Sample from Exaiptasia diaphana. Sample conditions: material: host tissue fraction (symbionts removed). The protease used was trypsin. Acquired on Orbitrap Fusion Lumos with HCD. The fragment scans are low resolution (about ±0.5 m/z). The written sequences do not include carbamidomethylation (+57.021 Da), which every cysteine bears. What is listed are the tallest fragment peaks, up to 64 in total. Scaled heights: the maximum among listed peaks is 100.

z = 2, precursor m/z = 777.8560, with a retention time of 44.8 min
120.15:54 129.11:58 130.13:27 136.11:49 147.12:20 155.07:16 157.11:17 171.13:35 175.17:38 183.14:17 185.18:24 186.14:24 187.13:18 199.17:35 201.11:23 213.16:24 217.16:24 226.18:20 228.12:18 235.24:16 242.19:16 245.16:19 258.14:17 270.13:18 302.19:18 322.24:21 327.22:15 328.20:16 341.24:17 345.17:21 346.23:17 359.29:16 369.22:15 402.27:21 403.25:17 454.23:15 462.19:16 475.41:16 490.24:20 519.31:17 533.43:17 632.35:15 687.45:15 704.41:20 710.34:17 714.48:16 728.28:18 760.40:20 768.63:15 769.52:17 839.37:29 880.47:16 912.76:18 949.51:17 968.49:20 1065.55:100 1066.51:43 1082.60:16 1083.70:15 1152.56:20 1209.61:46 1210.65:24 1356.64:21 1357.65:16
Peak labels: {"175.17": "y1 +R", "322.24": "y2 +F", "710.34": "y6", "839.37": "y7 +E", "968.49": "y8 +E", "1065.55": "y9 +P", "533.43": "y9(2+)", "1152.56": "y10 +S", "1209.61": "y11 +G", "1356.64": "y12 +F", "199.17": "b2 +TP", "346.23": "b3 +F", "403.25": "b4 +G", "490.24": "b5 +S", "157.11": "y1-H2O", "328.20": "b3-H2O", "171.13": "a2", "462.19": "a5", "120.15": "immonium F", "1066.51": "y9 isotope", "1210.65": "y11 isotope", "1357.65": "y12 isotope"}
Match: TPFGSPEEATSEFR
Confidence: 99%
Not ruled out: none
Calculated mass: 1553.6998 Da | Bonds covered: 9 of 13 | Protein: Poly [ADP-ribose] polymerase (A0A913YTP7) | Location: 2148-2161 | Measured neutral mass: 1553.697 Da | Stretches of unproven order: T1-P2, A9-E12